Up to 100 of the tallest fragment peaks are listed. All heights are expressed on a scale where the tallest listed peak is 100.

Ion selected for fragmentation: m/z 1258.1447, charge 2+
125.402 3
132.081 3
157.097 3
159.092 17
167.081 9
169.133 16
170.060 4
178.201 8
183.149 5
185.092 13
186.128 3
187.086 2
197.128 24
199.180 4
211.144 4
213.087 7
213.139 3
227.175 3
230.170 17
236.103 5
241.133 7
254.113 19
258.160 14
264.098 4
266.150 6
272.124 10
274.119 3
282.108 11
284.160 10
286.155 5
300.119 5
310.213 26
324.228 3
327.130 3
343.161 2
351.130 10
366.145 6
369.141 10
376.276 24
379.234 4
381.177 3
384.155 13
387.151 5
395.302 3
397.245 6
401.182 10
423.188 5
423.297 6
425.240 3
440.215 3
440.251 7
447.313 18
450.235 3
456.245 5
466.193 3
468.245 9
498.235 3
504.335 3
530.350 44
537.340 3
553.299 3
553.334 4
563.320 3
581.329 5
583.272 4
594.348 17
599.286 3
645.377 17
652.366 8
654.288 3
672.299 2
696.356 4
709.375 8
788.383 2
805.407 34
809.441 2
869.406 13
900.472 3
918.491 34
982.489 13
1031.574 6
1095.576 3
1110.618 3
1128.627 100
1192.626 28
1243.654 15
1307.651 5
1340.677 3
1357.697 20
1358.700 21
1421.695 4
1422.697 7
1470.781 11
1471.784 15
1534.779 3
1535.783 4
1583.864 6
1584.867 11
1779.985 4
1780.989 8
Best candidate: WVDPSSPVLLNDPILC(cam)DM(ox)AK(tmt) - high, 99%
Theoretical neutral mass: 2514.2701 Da; Error: +1.9 ppm; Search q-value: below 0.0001; Source protein: Aldo-keto reductase family 1, member C19 (Akr1c19, G3X9Y6); Species: Mus musculus; Observed mass: 2514.275 Da
Interpreted peaks:
159.092: imm W
230.170: tag ion
258.160: a2
286.155: b2
376.276: y1
401.182: b3
447.313: y2
498.235: b4
530.350: y3-CH4SO
594.348: y3
645.377: y4-CH4SO
654.288: b6-H2O
672.299: b6
709.375: y4
805.407: y5-CH4SO
869.406: y5
918.491: y6-CH4SO
982.489: y6
1031.574: y7-CH4SO
1095.576: y7
1128.627: y8-CH4SO
1192.626: y8
1243.654: y9-CH4SO
1307.651: y9
1357.697: y10-CH4SO
1358.700: y10-CH4SO isotope
1421.695: y10
1422.697: y10 isotope
1470.781: y11-CH4SO
1471.784: y11-CH4SO isotope
1534.779: y11
1535.783: y11 isotope
1583.864: y12-CH4SO
1584.867: y12-CH4SO isotope
1779.985: y14-CH4SO

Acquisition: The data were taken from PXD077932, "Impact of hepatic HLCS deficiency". Sample: Mus musculus. The sample: run type: fraction series; material: liver; genotype: Hlcs floxed; time: 24 h fasted; tmt mix: eGFP-injected control and iCre-injected Hlcs liver knockout; fraction: 13. Protein digestion was performed with trypsin. Fragmentation was carried out by HCD, with Orbitrap Fusion Lumos as the instrument.